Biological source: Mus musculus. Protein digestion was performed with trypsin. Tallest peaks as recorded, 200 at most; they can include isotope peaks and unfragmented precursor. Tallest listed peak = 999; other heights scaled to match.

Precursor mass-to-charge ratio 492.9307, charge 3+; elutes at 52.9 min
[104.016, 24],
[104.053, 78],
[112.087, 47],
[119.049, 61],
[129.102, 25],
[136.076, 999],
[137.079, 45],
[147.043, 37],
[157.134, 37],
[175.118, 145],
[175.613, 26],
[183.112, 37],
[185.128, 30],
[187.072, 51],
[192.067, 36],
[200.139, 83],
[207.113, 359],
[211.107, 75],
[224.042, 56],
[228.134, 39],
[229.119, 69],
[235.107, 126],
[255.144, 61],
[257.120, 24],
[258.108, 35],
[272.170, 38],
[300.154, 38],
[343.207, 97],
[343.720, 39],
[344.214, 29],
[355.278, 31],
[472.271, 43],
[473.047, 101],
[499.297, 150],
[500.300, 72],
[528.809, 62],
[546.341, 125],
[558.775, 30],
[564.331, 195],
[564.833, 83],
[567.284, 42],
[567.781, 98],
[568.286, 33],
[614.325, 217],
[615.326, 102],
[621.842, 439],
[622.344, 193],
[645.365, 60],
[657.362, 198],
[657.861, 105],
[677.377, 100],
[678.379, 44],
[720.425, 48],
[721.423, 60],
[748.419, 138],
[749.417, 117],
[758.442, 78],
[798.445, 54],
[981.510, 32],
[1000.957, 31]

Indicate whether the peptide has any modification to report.
The answer is no.

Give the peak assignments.
112.087 -> R-NH3 immonium | 136.076 -> Y immonium | 137.079 -> Y immonium isotope | 157.134 -> AL-CO internal | 175.118 -> y1 | 185.128 -> AL internal | 187.072 -> AD internal | 207.113 -> a2 | 235.107 -> b2 | 258.108 -> QE internal | 300.154 -> DAL internal | 343.720 -> y5 2+ | 472.271 -> y7 2+ | 528.809 -> y8 2+ | 564.331 -> y9 2+ | 564.833 -> y9 2+ isotope | 621.842 -> y10 2+ | 622.344 -> y10 2+ isotope | 657.362 -> y11 2+ | 657.861 -> y11 2+ isotope | 798.445 -> y6-NH3

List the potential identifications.
YADALQEIIRER, 0.99
Probable co-eluting peptide: RLLYMAIDGVAPR [z=3] - 272.170 -> y2 | 343.207 -> y3 | 499.297 -> y5 | 546.341 -> b4 | 614.325 -> y6 | 677.377 -> b5 | 748.419 -> b6